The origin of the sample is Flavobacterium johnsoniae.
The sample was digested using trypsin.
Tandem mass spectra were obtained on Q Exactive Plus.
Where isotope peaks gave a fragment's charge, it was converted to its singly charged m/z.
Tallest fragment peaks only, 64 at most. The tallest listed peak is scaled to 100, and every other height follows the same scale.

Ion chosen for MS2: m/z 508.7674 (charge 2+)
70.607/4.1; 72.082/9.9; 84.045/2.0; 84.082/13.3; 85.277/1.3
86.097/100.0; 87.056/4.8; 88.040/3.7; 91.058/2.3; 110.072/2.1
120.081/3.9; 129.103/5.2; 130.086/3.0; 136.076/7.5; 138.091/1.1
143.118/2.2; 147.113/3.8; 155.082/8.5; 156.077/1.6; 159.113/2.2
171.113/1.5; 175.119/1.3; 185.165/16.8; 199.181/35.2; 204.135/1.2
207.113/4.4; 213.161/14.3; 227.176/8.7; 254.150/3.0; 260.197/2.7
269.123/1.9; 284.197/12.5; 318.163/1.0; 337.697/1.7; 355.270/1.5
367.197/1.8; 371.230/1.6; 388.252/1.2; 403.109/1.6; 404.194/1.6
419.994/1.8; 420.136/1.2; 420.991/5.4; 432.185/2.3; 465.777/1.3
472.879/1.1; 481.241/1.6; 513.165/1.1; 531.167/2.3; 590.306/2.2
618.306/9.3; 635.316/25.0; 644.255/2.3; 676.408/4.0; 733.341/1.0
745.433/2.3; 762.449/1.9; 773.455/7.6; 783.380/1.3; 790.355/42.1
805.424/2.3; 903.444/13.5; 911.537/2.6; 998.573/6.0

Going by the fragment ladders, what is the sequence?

Since the precursor at m/z 508.7674 has charge 2+, its neutral mass is 1015.520 Da.

y ladder (C-terminus first), start = water + proton (19.018):
y1 147.113: +128.095 = K
y2 260.197: +113.084 = L/I
y3 388.252: +128.055 = Q
y5 618.306: +230.054 = a gap consistent with D + D
y6 733.341: +115.035 = D
y7 790.355: +57.014 = G
y8 903.444: +113.089 = L/I
Step from the last y ion to MH+: 113.08 = L/I

Series: b; read from: N-terminus; start: a proton (1.007):
b2 227.176: +226.169 = a gap consistent with L/I + L/I
b3 284.197: +57.021 = G

That gives LLGD<gap 230.054>QLK; these steps do not settle the rest. Leu and Ile weigh the same, so both are written L.

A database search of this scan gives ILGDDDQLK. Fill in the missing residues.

DD accounts for the 230.054 gap (calc. 230.054).
The peptide's calculated mass is 1015.519 Da.

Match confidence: 99%
Peak identities:
86.097  L/I immonium
790.355  y7
199.181  a2
903.444  y8
84.082  K-NH3 immonium
284.197  b3
618.306  y5
227.176  b2
129.103  y1-H2O
147.113  y1
88.040  D immonium
130.086  y1-NH3
260.197  y2
143.118  internal LG-CO
84.045  Q-NH3 immonium
403.109  internal GDDD
371.230  y3-NH3
171.113  internal LG
388.252  y3
733.341  y6